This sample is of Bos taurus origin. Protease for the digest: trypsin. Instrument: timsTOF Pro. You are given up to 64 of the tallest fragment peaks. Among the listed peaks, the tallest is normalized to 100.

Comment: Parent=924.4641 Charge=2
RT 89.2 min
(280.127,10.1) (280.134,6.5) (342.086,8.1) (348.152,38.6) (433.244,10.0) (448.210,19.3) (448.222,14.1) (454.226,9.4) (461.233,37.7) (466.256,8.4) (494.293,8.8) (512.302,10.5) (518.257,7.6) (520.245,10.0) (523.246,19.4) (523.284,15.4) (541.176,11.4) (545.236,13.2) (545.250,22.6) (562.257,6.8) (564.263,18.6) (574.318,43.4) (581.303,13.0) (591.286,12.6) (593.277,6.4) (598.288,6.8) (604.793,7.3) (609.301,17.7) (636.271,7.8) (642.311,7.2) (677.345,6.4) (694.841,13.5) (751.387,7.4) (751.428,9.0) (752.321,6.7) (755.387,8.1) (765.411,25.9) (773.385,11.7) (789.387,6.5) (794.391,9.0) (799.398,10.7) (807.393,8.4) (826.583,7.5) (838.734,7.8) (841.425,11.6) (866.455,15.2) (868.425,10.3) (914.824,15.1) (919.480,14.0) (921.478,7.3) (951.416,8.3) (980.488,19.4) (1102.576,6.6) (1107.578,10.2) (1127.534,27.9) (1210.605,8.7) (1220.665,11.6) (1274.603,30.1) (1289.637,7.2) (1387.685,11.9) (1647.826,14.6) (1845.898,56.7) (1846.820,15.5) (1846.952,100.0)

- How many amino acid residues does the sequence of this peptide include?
  16 residues long.

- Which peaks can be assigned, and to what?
  y4 = 466.256, y5 +G = 523.284, y7 +EL = 765.411, y8 +T = 866.455, y9 +N = 980.488, y10 +M(+15.99) = 1127.534, y10 2+ = 564.263, y11 +F = 1274.603, y12 +I = 1387.685, y14 +FL = 1647.826, b3 +AEF = 348.152, b4 +L = 461.233, b5 +I = 574.318, b7 +FM(+15.99) = 868.425, y11-CH4SO = 1210.605, a4 = 433.244

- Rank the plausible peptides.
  {"AEFLIFM(+15.99)NTELGAFTK": 0.99}

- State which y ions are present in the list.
  y4, y5, y7, y8, y9, y10, y11, y12 and y14.

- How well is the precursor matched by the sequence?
  Computed m/z 924.4660, giving -2.1 ppm error.